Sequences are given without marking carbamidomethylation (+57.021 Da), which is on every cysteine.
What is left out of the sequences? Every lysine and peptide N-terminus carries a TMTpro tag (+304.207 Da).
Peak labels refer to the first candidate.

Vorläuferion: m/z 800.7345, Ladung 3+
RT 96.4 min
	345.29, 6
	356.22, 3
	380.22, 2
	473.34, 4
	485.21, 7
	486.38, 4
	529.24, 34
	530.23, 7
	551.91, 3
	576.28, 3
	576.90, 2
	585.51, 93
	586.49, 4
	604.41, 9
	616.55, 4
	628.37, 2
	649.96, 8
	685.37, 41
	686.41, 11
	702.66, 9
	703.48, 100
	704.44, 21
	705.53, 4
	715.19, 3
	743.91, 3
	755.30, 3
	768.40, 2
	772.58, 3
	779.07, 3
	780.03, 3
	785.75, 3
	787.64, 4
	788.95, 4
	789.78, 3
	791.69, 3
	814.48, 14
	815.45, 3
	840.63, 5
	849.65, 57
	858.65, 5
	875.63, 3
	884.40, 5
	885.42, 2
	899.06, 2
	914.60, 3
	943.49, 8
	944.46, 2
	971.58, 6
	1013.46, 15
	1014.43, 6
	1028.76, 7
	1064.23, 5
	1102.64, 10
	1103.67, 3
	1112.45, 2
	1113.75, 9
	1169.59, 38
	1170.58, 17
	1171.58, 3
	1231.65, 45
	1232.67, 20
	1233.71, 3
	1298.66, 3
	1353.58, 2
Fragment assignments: 345.29 (y3+ +AVR), 473.34 (y5+ +GA), 685.37 (y7+ +PD), 814.48 (y8+ +E), 943.49 (y9+ +E), 1169.59 (y11+ +PE), 585.51 (y11++), 1298.66 (y12+ +E), 649.96 (y12++), 743.91 (y14++ +GM), 849.65 (y17++ +PGG), 899.06 (y18++ +V), 604.41 (b2+ +WI), 703.48 (b3+ +V), 914.60 (b6+ +PGG), 971.58 (b7+ +G), 1102.64 (b8+ +M), 1231.65 (b9+ +E), 1064.23 (b18++), 1113.75 (b19++ +V), 686.41 (y7+ isotope), 704.44 (b3+ isotope), 815.45 (y8+ isotope), 944.46 (y9+ isotope), 1103.67 (b8+ isotope), 1170.58 (y11+ isotope), 1232.67 (b9+ isotope)
Best match: WIVPGGGMEPEEEPDGAAVR [very strong, 99%]
Modifications: only the fixed ones
Molecular formula: C99[13C]7H163N25[15N]2O34S
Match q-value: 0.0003
Taxon: Rattus norvegicus
Observed mass: 2399.182 Da
Order not shown by the fragments: W1-I2, P4-G6, P10-E11, P14-D15, G16-A17

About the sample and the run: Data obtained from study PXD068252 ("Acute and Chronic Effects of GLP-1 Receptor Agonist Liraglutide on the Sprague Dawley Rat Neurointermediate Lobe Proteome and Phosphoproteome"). Organism: Rattus norvegicus. Conditions of this sample: material: neurointermediate lobe of pituitary; strain: Sprague Dawley; fraction: 12. Digestion was done with trypsin. Instrument and fragmentation method: Orbitrap Fusion Lumos, CID. Expect fragment mass errors of up to 0.5 m/z.